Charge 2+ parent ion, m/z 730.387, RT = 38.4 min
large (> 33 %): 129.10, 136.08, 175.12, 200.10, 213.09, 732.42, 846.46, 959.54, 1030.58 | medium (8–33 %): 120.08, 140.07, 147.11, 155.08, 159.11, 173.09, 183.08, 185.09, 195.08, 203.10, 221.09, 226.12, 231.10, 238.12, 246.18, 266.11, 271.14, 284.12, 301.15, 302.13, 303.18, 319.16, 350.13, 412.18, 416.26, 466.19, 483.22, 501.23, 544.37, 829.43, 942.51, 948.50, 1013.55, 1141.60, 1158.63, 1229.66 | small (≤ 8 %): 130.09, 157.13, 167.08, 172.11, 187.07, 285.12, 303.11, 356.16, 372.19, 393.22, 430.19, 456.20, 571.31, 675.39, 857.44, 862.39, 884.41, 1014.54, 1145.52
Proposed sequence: ETAQAINGMKLQR - 99%
PTMs: none; Explained intensity: 64%; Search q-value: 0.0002; Order taken from the database: E1-T2, M9-K10
Labelled peaks:
- 175.12: y1+ +R
- 303.18: y2+ +Q
- 416.26: y3+ +L
- 675.39: y5+ +MK
- 732.42: y6+ +G
- 846.46: y7+ +N
- 959.54: y8+ +I
- 1030.58: y9+ +A
- 1158.63: y10+ +Q
- 1229.66: y11+ +A
- 231.10: b2+ +ET
- 302.13: b3+ +A
- 430.19: b4+ +Q
- 501.23: b5+ +A
- 829.43: y7-NH3+
- 942.51: y8-NH3+
- 1013.55: y9-NH3+
- 1141.60: y10-NH3+
- 571.31: y10-NH3++
- 213.09: b2-H2O+
- 284.12: b3-H2O+
- 412.18: b4-H2O+
- 483.22: b5-H2O+
- 203.10: a2+
- 155.08: internal TA-H2O
- 172.11: internal AQ-CO
- 173.09: internal TA
- 200.10: internal AQ
- 271.14: internal AQA
- 301.15: internal TAQ
- 303.11: internal NGM
- 372.19: internal TAQA

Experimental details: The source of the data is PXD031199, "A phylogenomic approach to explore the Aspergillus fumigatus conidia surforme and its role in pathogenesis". Experimental condition: material: conidial surface peptides (trypsin shaving); medium: potato dextrose agar. Digested with trypsin. Acquisition was done on Q Exactive HF.